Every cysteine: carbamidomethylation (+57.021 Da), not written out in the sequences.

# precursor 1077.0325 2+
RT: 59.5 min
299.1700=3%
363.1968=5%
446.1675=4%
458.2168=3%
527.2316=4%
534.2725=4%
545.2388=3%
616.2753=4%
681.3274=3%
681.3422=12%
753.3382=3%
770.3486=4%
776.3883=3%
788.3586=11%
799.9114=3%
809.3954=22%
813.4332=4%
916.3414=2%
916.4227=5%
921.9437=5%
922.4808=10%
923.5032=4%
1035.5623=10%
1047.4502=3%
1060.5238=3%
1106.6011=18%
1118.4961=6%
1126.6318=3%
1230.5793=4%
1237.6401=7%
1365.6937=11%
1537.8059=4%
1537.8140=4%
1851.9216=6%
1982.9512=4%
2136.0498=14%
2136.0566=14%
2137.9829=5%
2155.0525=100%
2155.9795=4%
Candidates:
* VAMQDATAQMALLQFMQAGK, very high
Mass error: +1.2 ppm
Bond coverage: 12 of 19
Order not fixed by the main ion series: V1-A2, Q4-D5, T7-A8, M16-K20
Peak identities: 809.3954 [y(7)+] | 1106.6011 [y(10)+] | 681.3422 [y(6)+] | 1365.6937 [y(12)+] | 788.3586 [b(8)+] | 922.4808 [y(8)+] | 1035.5623 [y(9)+] | 1237.6401 [y(11)+] | 1851.9216 [y(17)+] | 1118.4961 [b(11)+] | 916.4227 [b(9)+] | 770.3486 [b(8)-H2O+] | 1982.9512 [y(18)+] | 446.1675 [internal AMQD] | 616.2753 [b(6)+] | 534.2725 [y(5)+] | 527.2316 [b(5)-H2O+] | 1047.4502 [b(10)+] | 545.2388 [b(5)+]

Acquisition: The sample derives from Chryseobacterium nematophagum. Recorded for this sample: material: culture supernatant (secreted proteins); time: overnight culture; extract: TCA precipitation. Proteins were digested with trypsin. The data come from timsTOF HT.